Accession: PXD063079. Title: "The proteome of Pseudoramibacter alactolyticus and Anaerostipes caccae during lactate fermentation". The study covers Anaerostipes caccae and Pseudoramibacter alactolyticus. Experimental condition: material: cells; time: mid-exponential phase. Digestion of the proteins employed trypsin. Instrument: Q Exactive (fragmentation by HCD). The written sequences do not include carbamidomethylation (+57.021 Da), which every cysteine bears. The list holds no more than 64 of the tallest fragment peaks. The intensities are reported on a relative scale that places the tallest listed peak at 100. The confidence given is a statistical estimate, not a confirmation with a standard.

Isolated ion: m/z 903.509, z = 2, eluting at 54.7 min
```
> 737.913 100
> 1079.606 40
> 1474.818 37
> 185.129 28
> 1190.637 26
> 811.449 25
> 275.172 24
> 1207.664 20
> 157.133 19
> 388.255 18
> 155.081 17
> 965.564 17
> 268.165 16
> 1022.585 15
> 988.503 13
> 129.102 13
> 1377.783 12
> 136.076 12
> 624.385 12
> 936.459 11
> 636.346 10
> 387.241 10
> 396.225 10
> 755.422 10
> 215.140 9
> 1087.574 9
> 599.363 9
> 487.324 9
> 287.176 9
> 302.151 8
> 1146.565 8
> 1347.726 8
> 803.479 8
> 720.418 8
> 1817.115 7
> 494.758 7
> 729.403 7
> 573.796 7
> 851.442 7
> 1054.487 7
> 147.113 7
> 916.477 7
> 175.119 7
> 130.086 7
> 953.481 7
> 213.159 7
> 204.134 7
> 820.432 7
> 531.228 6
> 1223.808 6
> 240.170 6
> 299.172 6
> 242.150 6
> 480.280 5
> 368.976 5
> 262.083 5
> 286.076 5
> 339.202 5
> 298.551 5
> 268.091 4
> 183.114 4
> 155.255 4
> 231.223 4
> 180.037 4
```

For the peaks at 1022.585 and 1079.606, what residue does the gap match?
Delta = 57.021; match: glycine (G) (residue mass 57.021).

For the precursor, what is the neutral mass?
1805.003 Da, calculated as (m/z − 1.00728) × 2.

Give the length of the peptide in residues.
It contains 18 residues.

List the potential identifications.
AIFPGIQGGPLMHVIAGK
Probability: 99%
Also possible: none found

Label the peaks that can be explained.
y1-18 = 129.102, y1-17 = 130.086, y1 = 147.113, int PG = 155.081, a2 = 157.133, b2 = 185.129, y2 = 204.134, int VI = 213.159, int IQ = 242.150, int PGI = 268.165, y3 = 275.172, int GIQ = 299.172, int FPG = 302.151, y4 = 388.255, int PGIQ = 396.225, y5 = 487.324, b6 = 599.363, y6 = 624.385, y15-17^2 = 729.403, y15^2 = 737.913, y7 = 755.422, y16^2 = 811.449, y9 = 965.564, y10 = 1022.585, y11 = 1079.606, y12-17 = 1190.637, y12 = 1207.664, y14 = 1377.783, y15 = 1474.818